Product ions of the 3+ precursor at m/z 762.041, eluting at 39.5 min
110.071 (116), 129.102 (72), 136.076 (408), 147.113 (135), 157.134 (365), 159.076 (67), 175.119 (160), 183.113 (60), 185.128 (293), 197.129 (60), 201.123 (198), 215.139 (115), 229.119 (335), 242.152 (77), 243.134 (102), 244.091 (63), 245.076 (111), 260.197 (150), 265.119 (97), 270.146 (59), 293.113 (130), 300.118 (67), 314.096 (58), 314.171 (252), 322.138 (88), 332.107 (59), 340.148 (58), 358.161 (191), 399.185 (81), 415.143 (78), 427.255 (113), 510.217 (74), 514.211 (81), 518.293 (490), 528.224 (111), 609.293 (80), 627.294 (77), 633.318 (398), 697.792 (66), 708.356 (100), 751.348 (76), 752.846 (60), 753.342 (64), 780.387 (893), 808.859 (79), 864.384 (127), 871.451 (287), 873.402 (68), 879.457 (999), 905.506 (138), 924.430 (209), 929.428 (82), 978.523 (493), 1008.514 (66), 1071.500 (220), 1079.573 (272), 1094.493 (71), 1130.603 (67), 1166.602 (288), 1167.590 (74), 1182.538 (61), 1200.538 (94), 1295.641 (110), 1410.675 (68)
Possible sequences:
* AIELLQDYSDQHPENAAEIK 90%
Modifications: none
Molecular formula: C99H154N26O36
Explained intensity: 25%
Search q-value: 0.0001
Taxon: Bos taurus
Observed mass: 2283.101 Da
What each peak is:
mz,ion
110.07,H immonium
129.10,y1-H2O
136.08,Y immonium
147.11,y1
157.13,a2
185.13,b2
260.20,y2
314.17,b3
427.26,b4
751.35,y13^2+
808.86,y14^2+
864.38,y15-NH3^2+
871.45,y8
929.43,y16^2+
1008.51,y9
Probably mixed in: SAYEFSETESMLK, 2+, precursor 761.34. Ions: b2 159.08, b3 322.14, y6 708.36, y8 924.43, y9 1071.50, y10 1200.54

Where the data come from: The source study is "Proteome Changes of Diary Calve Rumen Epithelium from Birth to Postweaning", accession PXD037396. The analysed material came from Bos taurus. The study follows how the rumen epithelium of dairy calves changes in protein make-up from birth to after weaning. Male Holstein calves were sampled at day 0, 30, 60 and 90 of age, five per age. Their rumen epithelium was profiled by label-free shotgun proteomics. Experimental condition: strain: Holstein; material: rumen epithelium. Enzyme used for proteolysis: trypsin. Mass spectrometer: Q Exactive HF. Fragmentation method: HCD.